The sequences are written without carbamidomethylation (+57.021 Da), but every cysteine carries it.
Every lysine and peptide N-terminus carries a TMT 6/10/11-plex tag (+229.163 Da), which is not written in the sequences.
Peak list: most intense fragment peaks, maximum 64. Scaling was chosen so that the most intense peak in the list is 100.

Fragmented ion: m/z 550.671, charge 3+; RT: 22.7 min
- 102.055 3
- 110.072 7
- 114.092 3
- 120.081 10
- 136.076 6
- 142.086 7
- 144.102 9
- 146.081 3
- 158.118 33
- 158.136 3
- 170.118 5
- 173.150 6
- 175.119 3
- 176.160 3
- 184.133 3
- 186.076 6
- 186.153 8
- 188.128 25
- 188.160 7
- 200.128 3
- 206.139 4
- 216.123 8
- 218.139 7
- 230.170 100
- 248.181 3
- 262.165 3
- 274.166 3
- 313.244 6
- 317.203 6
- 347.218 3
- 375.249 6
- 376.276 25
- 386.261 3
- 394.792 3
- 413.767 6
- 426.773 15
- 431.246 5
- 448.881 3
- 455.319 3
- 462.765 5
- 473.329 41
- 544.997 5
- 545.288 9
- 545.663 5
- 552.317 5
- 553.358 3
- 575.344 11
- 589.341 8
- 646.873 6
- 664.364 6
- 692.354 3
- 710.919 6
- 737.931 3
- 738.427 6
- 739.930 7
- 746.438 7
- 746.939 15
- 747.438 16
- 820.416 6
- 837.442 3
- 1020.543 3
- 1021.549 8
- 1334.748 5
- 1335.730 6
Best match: SNNFQKPK [0.99]
Elemental formula: C66[13C]12H127N16[15N]3O19 | Monoisotopic mass: 1648.9869 Da | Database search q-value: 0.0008 | Neutral mass: 1648.991 Da
Fragment matches:
intact tag: 230.170
y2: 473.329
y1: 376.276
int. NFQK: 747.438
Imm-F: 120.081
b3: 545.288
b6^2: 589.341
a4: 664.364
b1: 317.203
b5: 820.416
prec-NH3^3: 544.997
b2: 431.246
b4: 692.354
y5^2: 553.358
y2-H2O: 455.319

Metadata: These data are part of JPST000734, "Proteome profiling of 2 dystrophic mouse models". Origin (species): Mus musculus. The sample: strain: C57BL/6 background; material: tibialis anterior muscle; health: mixed: healthy and Duchenne muscular dystrophy models; time: 16 weeks of age; multiplexed genotypes: wild type, mdx, mdx52 (3 mice each); fraction: IEF fraction 71. The protein sample was treated with trypsin for digestion. Fragment spectra were generated by HCD and measured on Q Exactive.